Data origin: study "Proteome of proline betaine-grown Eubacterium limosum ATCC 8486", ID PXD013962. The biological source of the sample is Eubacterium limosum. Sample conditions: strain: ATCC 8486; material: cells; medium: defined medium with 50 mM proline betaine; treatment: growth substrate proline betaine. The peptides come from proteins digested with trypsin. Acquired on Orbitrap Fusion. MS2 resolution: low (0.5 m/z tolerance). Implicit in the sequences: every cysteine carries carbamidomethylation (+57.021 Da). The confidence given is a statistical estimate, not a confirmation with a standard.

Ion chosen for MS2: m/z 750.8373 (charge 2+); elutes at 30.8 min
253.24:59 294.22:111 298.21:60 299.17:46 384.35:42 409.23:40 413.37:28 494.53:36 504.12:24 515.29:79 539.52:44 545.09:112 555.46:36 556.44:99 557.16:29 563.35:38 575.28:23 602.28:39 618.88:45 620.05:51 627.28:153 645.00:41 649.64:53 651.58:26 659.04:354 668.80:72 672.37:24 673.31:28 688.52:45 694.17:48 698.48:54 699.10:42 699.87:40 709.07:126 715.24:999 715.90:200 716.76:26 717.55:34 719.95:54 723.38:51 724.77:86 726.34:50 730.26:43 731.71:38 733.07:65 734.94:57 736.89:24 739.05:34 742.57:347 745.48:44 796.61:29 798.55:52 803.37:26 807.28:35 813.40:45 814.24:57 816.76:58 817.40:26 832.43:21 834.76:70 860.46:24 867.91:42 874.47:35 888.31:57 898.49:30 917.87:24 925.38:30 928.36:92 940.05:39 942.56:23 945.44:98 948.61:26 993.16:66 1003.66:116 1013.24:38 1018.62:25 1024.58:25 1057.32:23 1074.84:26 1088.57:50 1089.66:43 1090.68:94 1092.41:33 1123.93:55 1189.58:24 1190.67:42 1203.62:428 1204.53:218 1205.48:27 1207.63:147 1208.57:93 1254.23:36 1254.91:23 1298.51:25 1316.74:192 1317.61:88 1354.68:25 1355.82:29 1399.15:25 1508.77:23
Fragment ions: 294.22 -> y2 +FK, 409.23 -> y3 +D, 556.44 -> y4 +F, 627.28 -> y5 +A, 698.48 -> y6 +A, 813.40 -> y7 +D, 928.36 -> y8 +D, 1088.57 -> y9 +C, 545.09 -> y9(2+), 1203.62 -> y10 +D, 1316.74 -> y11 +I, 659.04 -> y11(2+), 298.21 -> b3 +IAI, 413.37 -> b4 +D, 688.52 -> b6 +CD, 803.37 -> b7 +D, 874.47 -> b8 +A, 945.44 -> b9 +A, 1092.41 -> b10 +F, 1207.63 -> b11 +D, 1354.68 -> b12 +F, 555.46 -> b5-H2O, 1189.58 -> b11-H2O, 1089.66 -> y9 isotope, 1204.53 -> y10 isotope, 1208.57 -> b11 isotope, 1317.61 -> y11 isotope
Assignment: IAIDCDDAAFDFK 99%
Modifications: only the fixed ones
Calculated monoisotopic mass: 1499.6602 Da
Intensity explained: 37%
Bonds covered: 11 of 12
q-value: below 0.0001